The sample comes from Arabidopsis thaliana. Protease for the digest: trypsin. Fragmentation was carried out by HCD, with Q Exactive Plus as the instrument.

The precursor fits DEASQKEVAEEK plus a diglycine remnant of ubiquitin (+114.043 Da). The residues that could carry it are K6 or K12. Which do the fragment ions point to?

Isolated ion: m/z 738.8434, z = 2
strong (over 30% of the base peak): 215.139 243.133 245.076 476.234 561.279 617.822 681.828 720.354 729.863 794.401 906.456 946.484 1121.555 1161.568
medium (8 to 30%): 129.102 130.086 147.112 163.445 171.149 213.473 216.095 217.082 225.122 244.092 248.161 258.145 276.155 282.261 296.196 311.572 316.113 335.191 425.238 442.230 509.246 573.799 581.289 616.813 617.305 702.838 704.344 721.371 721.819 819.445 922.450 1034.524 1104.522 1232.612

The position is K6, as in DEASQK(gg)EVAEEK. Compatible with y1 at 147.112, y4 at 476.234 and y6 at 704.344: K6. Not compatible: K12.

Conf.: almost certain
Fragment annotation:
b2	245.08
y7	946.48
y4	476.23
y9	1161.57
y1	147.11
y6	704.34
y9^2	581.29
y2	276.16
y1-H2O	129.10
y10^2	616.81
y10	1232.61
y1-NH3	130.09
y2-H2O	258.15
b3	316.11
a2	217.08